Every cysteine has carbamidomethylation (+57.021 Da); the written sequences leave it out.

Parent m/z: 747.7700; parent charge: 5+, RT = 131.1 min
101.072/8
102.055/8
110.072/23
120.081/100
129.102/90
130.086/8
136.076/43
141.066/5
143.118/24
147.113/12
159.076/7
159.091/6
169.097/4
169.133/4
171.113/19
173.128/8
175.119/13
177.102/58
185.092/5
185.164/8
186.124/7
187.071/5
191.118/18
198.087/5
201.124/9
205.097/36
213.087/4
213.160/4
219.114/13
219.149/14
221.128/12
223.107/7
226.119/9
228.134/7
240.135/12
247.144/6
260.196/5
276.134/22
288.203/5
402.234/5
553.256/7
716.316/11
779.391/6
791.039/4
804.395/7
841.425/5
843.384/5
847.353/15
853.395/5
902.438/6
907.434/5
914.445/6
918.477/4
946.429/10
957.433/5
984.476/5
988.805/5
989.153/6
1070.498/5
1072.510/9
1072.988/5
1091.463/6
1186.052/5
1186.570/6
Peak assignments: 120.081 -> F immonium | 129.102 -> y1-H2O | 177.102 -> a2 | 136.076 -> Y immonium | 205.097 -> b2 | 110.072 -> H immonium | 276.134 -> b3 | 147.113 -> y1 | 130.086 -> y1-NH3 | 101.072 -> Q immonium | 102.055 -> E immonium | 843.384 -> y7 | 1070.498 -> y9 | 957.433 -> y8 | 988.805 -> y25^3
Candidate peptides:
1. GFAFVTFDDHDTVDKIVVQKYHTINGHNCEVK via the M+1 peak, 55%

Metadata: The sample analysed here came from Homo sapiens. Digestion was done with trypsin. Peptide fragmentation: HCD.